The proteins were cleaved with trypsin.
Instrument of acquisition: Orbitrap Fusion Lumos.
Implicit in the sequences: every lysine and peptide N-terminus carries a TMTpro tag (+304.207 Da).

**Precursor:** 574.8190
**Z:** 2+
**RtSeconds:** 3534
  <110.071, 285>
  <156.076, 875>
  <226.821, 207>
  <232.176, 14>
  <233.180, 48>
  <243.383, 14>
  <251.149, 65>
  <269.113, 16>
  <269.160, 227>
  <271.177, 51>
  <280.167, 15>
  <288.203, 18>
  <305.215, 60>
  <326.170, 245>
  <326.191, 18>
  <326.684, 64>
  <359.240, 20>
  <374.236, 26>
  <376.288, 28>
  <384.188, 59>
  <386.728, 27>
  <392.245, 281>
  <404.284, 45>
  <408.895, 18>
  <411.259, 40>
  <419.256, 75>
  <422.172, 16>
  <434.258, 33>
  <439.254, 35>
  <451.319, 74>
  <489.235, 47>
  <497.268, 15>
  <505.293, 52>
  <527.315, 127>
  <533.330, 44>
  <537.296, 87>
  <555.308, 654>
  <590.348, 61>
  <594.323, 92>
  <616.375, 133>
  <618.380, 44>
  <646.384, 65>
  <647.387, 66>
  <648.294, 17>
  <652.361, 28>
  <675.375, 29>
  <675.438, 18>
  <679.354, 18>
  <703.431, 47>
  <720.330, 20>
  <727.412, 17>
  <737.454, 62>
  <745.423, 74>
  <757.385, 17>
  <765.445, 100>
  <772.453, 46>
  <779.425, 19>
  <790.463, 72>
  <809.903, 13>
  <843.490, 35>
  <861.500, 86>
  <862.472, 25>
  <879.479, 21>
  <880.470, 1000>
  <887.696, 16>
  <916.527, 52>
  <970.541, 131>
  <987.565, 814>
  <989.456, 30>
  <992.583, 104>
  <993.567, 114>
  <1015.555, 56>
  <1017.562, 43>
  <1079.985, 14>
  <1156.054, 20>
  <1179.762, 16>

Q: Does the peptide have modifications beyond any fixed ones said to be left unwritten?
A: No, there is none to report.

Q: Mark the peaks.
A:
y1 +H 156.076
y2 +I 269.160
y3 +D 384.188
y4 +L 497.268
y5 +P 594.323
y6 +Y 757.385
b1 +S 392.245
b2 +Y 555.308
b3 +P 652.361
b4 +L 765.445
b5 +D 880.470
y2-18 251.149
b2-18 537.296
a2 527.315
a4 737.454
PLD internal 326.170
PLDI internal 439.254
YPLD internal 489.235
immonium H 110.071
intact tag 305.215

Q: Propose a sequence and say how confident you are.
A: SYPLDIH
Probability: 0.99
Not ruled out: -

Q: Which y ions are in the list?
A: y1, y2, y3, y4, y5 and y6.